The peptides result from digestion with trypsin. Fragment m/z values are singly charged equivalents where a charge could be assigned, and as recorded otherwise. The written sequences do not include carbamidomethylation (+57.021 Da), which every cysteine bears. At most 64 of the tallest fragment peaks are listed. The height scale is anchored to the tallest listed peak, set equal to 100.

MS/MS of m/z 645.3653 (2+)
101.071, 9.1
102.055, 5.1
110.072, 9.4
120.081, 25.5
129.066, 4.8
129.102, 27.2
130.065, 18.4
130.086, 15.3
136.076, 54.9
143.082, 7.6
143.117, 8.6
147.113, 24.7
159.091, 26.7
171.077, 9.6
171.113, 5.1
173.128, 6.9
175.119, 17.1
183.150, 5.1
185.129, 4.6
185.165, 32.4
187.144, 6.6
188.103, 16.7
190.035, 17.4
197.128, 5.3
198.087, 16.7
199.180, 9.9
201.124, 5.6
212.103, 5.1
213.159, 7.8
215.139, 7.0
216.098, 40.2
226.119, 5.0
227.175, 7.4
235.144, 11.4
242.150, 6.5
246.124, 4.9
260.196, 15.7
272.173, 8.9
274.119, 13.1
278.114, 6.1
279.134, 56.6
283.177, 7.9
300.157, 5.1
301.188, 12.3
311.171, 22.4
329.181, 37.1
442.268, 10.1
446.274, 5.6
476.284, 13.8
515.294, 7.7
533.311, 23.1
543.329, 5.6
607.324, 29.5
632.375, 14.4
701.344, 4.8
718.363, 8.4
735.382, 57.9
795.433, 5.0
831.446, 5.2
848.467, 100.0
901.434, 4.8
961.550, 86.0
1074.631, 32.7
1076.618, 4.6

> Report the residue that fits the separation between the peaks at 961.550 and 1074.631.
Gap: 113.081 | Match: leucine or isoleucine (L/I) | Residue mass: 113.084

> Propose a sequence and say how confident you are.
NTLLLQMTSLR
How sure: confident
Not ruled out: none

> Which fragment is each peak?
101.071: imm. Q, 173.128: int(SL-CO), 175.119: y1, 187.144: int(TL-CO), 188.103: a2, 197.128: int(TL-H2O), 198.087: b2-H2O, 199.180: int(LL-CO), 201.124: int(SL), 215.139: int(TL), 216.098: b2, 227.175: int(LL), 242.150: int(LQ), 301.188: a3, 311.171: b3-H2O, 329.181: b3, 442.268: b4, 476.284: y4, 607.324: y5, 718.363: y6-NH3, 735.382: y6, 831.446: y7-NH3, 848.467: y7, 961.550: y8, 1074.631: y9

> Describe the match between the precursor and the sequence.
Theory gives m/z 645.3659; the error is then -1.0 ppm.

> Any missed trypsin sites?
Count: 0.